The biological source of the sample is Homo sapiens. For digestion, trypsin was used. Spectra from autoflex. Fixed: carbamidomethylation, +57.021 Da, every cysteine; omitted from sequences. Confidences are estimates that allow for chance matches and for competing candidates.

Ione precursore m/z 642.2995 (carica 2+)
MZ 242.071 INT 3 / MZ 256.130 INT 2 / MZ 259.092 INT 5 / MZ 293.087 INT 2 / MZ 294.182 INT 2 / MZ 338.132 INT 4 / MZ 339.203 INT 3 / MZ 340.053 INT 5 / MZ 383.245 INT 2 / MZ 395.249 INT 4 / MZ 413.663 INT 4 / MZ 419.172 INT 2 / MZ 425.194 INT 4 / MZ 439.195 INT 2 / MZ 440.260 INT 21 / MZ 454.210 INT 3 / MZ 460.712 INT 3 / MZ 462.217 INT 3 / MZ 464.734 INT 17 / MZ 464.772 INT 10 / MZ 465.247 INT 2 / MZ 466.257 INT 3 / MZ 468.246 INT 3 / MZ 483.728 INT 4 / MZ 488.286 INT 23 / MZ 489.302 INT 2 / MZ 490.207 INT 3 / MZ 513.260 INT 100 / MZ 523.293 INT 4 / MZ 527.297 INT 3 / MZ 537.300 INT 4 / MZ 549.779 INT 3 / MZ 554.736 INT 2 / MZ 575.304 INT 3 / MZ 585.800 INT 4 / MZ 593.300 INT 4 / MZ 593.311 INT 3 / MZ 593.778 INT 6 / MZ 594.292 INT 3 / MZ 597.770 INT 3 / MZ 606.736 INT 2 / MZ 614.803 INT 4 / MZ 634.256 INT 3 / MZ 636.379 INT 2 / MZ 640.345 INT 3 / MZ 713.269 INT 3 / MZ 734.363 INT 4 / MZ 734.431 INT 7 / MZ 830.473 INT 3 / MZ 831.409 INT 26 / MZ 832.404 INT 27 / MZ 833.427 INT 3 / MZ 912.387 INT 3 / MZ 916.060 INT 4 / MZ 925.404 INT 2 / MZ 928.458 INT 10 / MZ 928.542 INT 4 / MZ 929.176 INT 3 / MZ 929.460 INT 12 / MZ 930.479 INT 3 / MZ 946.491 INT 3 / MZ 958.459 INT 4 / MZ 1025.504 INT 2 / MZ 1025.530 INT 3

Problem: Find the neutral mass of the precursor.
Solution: Taking the proton mass 1.00728 off the m/z and then multiplying by 2 gives 1282.584 Da.

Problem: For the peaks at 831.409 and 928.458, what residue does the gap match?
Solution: Here the gap is 97.049, a match for proline (P) with its residue mass of 97.053.

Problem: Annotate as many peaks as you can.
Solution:
mz,ion
440.260,y4
734.363,y6 +LT[Phospho]
831.409,y7 +P
928.458,y8 +P
464.734,y8++
513.260,y9++ +P
259.092,b2 +EE
523.293,y5-H3PO4
636.379,y6-H3PO4
338.132,b3-H2O
593.311,precursor-H3PO4++
832.404,y7 M+1

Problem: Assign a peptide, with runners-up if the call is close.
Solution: {"EEPPPLT[Phospho]PPAR": "99%"}

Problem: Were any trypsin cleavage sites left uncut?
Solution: It has none.

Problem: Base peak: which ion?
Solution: m/z 513.260 represents y9++, namely the last 9 residues (PPPLTPPAR), charge 2+.

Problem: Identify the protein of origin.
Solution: 182 kDa tankyrase-1-binding protein (TNKS1BP1, Q9C0C2), residues 125 to 135.

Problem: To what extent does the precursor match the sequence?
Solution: Error -8.9 ppm vs. calculated m/z 642.3052.